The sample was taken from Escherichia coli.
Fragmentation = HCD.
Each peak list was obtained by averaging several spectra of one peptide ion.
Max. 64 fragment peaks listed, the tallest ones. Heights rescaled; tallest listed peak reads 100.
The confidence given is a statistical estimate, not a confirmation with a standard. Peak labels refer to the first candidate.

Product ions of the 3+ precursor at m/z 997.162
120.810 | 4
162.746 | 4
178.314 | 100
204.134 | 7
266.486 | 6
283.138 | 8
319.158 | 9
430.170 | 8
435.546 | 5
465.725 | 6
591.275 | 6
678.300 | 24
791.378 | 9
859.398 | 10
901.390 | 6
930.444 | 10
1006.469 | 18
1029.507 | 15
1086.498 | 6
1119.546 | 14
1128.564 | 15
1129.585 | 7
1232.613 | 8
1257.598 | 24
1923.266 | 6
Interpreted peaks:
b11: 1257.598
y7: 678.300
y10: 1006.469
b9: 1029.507
b10: 1128.564
y11: 1119.546
b7: 859.398
b8: 930.444
y3: 319.158
y8: 791.378
y12: 1232.613
internal-PQG: 283.138
internal-PQGM[+15.9949]: 430.170
b10 M+1: 1129.585
y2: 204.134
y6: 591.275
b8++: 465.725
Putative peptide: LADFFHQAVVEPQGM[+15.9949]AILSQISGSQN[+0.9840]GK - strong, 90%
Share of listed intensity explained: 59%
Bonds covered: 13 of 27
Source protein: Protease 3 (ptrA, P05458)
Residues: 905-932
Taxon: Escherichia coli
Residues the ladder does not order: L1-Q7, P12-A16, S19-Q20, G23-Q25, G27-K28